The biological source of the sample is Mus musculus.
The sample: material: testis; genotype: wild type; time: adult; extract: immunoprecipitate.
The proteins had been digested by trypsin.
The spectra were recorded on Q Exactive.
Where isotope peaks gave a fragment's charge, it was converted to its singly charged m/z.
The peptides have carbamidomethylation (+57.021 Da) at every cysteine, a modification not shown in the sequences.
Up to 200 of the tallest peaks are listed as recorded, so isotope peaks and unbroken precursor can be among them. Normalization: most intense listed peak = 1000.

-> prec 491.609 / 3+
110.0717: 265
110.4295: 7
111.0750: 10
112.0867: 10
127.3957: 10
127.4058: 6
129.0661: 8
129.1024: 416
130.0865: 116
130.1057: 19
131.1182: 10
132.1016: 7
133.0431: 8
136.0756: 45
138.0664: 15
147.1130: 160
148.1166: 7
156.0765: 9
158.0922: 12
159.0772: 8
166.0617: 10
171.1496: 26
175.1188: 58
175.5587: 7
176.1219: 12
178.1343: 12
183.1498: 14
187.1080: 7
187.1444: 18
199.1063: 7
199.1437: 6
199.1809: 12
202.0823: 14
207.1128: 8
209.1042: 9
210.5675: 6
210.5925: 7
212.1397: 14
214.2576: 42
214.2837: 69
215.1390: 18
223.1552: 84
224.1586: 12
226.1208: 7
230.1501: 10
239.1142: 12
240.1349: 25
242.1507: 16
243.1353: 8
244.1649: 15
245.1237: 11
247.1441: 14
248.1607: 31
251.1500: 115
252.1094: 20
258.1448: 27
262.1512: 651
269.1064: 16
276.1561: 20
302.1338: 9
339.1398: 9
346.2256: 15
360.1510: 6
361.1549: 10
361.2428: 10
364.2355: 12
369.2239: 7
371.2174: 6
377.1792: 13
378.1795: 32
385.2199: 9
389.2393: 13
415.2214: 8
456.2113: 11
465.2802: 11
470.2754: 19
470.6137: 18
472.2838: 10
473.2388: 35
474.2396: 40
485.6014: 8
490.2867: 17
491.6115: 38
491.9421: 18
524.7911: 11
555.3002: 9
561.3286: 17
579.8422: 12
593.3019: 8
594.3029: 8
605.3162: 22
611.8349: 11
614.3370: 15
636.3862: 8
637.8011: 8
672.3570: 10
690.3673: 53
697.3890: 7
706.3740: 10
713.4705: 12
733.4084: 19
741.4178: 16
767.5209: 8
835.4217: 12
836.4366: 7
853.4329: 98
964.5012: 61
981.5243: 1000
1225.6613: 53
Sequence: HLLTM[+15.9949]KKDELTK
ID confidence: 0.99
Formula: C64H113N17O20S
Intensity explained: 34%
Bond coverage: 8 of 11
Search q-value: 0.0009
Protein: Ankyrin repeat, SAM and basic leucine zipper domain-containing protein 1 (Asz1, Q8VD46)
Protein positions: 304-315
Ion assignments:
129.1024 → y1-H2O
110.0717 → immonium H
147.1130 → y1
130.0865 → y1-NH3
251.1500 → b2
223.1552 → a2
1225.6613 → b10
491.6115 → p 3+
248.1607 → y2
605.3162 → y5
470.2754 → p-CH4SO 3+
733.4084 → y6
130.1057 → y1-H2O M+1
470.6137 → p-CH4SO 3+ M+1
491.9421 → p 3+ M+1
346.2256 → b3-H2O
579.8422 → y10-CH4SO 2+
224.1586 → a2 M+1
364.2355 → b3
465.2802 → b4
611.8349 → y10 2+
361.2428 → y3
472.2838 → y4-H2O
230.1501 → y2-H2O
111.0750 → immonium H M+1
555.3002 → y9 2+
485.6014 → p-H2O 3+
594.3029 → b5-H2O
148.1166 → y1 M+1